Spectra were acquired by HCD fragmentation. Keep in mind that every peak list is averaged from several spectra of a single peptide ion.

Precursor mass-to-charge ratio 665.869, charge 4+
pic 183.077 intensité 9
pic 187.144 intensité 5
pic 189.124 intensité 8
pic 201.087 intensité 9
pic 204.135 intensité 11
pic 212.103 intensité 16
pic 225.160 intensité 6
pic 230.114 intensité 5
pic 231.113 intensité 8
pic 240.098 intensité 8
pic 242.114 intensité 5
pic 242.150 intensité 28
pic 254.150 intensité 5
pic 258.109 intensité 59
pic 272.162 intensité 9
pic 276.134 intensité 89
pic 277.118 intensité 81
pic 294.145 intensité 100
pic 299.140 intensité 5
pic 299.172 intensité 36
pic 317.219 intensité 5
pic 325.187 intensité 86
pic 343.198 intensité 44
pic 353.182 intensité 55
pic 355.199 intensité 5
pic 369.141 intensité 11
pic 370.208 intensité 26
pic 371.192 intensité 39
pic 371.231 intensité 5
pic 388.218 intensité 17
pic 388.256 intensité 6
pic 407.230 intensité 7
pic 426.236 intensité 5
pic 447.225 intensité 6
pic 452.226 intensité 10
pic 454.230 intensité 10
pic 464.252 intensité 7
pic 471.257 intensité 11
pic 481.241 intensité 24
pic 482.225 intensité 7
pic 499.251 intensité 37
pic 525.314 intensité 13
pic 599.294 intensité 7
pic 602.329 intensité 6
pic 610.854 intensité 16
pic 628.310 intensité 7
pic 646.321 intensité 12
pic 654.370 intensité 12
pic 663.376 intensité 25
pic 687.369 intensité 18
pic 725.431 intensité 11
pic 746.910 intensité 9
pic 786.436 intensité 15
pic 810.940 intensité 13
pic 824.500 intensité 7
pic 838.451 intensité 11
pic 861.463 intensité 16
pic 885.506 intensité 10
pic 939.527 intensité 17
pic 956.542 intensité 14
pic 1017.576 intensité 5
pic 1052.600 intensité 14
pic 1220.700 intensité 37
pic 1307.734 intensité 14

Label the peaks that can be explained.
204.135 (y2 +GK), 317.219 (y3 +I), 388.256 (y4 +A), 525.314 (y5 +H), 725.431 (y7 +TV), 824.500 (y8 +V), 1220.700 (y12), 610.854 (y12(2+)), 1307.734 (y13 +S), 654.370 (y13(2+)), 746.910 (y15(2+) +GQ), 810.940 (y17(2+) +GA), 371.231 (y4-NH3), 276.134 (a3), 212.103 (internal TGA-H2O), 230.114 (internal TGA), 242.150 (internal AIG), 254.150 (internal AVT-H2O), 272.162 (internal AVT)

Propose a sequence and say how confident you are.
VGM(ox)PLRVAVTGAGQSPALDVTVHAIGK 98%